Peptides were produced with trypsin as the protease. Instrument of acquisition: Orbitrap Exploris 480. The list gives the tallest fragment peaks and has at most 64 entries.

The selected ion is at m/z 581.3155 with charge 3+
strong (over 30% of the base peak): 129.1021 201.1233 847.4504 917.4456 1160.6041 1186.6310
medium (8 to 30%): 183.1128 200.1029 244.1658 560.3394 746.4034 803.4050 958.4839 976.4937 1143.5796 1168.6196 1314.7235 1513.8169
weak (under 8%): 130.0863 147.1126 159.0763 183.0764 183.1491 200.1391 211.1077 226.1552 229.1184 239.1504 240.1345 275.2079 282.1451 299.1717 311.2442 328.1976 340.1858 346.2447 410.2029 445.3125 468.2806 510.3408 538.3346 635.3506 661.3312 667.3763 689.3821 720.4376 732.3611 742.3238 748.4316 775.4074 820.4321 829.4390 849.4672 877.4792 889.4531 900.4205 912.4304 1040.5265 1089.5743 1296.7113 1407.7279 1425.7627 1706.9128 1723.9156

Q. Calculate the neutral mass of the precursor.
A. 1740.925 Da, the result of (m/z minus 1.00728) times 3.

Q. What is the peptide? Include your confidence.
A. EVAQKPIETGEDVAKK
ID confidence: 99%

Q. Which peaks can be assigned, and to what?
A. 1186.6310: y11; 129.1021: y1-H2O; 847.4504: y8; 201.1233: a2; 1314.7235: y12; 746.4034: y7; 1513.8169: y14; 976.4937: y9; 1168.6196: y11-H2O; 200.1029: int(AQ); 958.4839: y9-H2O; 560.3394: y5; 748.4316: b7-H2O; 1425.7627: y13-NH3; 147.1126: y1; 445.3125: y4; 689.3821: y6; 346.2447: y3; 275.2079: y2; 1296.7113: y12-H2O; 229.1184: b2; 410.2029: b4-H2O; 635.3506: b6-H2O; 211.1077: b2-H2O; 299.1717: int(VAQ); 468.2806: int(KPIE); 226.1552: int(KP); 282.1451: b3-H2O; 877.4792: b8-H2O; 200.1391: int(AK); 340.1858: int(PIE); 1089.5743: y10; 130.0863: y1-NH3; 159.0763: int(TG); 829.4390: y8-H2O; 328.1976: int(AQK)